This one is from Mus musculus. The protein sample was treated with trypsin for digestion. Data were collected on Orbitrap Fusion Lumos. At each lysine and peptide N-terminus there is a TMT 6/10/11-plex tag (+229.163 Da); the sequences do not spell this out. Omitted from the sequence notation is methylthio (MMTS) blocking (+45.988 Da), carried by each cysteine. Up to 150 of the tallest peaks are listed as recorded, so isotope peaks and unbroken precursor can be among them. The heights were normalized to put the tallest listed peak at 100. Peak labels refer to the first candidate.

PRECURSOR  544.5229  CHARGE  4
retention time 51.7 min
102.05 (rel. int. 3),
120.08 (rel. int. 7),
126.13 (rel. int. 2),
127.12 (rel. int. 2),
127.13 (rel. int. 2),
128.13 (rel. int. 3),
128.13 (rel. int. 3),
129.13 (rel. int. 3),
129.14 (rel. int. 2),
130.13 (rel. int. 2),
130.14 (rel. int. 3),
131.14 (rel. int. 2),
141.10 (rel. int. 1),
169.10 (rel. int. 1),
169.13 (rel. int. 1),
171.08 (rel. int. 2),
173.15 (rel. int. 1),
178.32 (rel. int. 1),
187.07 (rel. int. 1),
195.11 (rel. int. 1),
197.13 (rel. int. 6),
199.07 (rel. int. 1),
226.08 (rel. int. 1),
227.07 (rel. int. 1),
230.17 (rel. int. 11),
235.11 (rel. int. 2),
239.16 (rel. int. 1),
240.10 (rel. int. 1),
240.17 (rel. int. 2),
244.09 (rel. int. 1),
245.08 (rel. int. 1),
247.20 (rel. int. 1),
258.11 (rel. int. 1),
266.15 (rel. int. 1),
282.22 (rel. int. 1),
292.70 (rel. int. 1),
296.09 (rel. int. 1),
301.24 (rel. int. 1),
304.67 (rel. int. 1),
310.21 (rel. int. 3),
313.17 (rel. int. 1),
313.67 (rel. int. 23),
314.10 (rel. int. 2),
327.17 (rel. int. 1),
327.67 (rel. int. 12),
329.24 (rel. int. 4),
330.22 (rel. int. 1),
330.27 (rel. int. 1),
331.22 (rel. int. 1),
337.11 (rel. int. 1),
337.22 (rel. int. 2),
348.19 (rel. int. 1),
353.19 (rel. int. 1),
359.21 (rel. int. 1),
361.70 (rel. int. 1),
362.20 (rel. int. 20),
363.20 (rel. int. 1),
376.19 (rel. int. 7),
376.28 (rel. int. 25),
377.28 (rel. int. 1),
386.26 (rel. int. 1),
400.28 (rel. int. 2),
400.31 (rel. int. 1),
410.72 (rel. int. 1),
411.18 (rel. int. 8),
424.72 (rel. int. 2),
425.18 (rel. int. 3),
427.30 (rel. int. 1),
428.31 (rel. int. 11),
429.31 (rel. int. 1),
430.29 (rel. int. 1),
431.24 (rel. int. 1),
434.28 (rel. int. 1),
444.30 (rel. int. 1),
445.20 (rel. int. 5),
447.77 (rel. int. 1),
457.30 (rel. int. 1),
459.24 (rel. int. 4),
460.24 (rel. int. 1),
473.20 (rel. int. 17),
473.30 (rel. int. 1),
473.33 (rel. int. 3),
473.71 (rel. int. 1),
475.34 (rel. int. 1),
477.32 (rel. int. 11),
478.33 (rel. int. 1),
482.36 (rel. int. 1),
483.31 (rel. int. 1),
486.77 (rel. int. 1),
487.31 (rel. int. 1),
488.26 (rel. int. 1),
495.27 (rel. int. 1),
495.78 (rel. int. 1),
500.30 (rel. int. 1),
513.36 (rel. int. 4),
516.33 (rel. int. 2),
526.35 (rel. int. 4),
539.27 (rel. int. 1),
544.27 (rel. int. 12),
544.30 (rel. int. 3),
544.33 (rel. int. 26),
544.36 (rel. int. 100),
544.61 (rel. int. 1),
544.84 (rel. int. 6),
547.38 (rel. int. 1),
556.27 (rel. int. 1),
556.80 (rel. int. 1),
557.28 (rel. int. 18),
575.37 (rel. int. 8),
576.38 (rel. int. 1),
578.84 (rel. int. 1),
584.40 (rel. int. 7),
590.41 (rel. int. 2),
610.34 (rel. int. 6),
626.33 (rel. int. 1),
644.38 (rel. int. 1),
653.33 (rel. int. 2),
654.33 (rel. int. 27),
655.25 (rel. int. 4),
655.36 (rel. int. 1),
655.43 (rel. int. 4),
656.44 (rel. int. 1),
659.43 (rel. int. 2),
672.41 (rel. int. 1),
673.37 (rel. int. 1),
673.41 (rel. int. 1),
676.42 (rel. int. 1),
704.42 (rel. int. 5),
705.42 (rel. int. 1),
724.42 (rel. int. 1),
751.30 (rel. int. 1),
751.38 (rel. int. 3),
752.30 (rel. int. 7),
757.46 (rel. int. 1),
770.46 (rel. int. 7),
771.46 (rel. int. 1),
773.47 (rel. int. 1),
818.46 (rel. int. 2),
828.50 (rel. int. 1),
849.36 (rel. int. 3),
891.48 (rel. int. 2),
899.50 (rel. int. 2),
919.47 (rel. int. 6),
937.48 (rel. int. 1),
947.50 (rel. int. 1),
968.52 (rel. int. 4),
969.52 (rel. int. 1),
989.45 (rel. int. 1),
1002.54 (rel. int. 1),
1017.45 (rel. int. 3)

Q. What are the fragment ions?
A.
376.28,y1
477.32,y2
239.16,y2++
590.41,y3
329.24,b1
428.31,b2
575.37,b3
704.42,b4
818.46,b5
947.50,b6
659.43,y4-H3PO4
330.22,y4-H3PO4++
773.47,y5-H3PO4
1002.54,y7-H3PO4
301.24,a1
400.31,a2
547.38,a3
676.42,a4
102.05,immonium E
120.08,immonium F
230.17,whole tag
126.13,reporter
127.12,reporter
127.13,reporter
128.13,reporter
128.13,reporter
129.13,reporter
129.14,reporter
130.13,reporter
130.14,reporter
131.14,reporter
377.28,y1 isotope
429.31,b2 isotope
478.33,y2 isotope
576.38,b3 isotope
705.42,b4 isotope

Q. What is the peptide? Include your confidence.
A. VVFENEQDNNS(+79.97)LTK
Confidence: 99%
Not ruled out: none

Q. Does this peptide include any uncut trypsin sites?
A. Missed sites: 0.

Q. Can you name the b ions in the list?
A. b1, b2, b3, b4, b5 and b6.

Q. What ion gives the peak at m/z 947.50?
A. The ion observed at m/z 947.50 is b6. It represents the first 6 residues (VVFENE), charge 1+.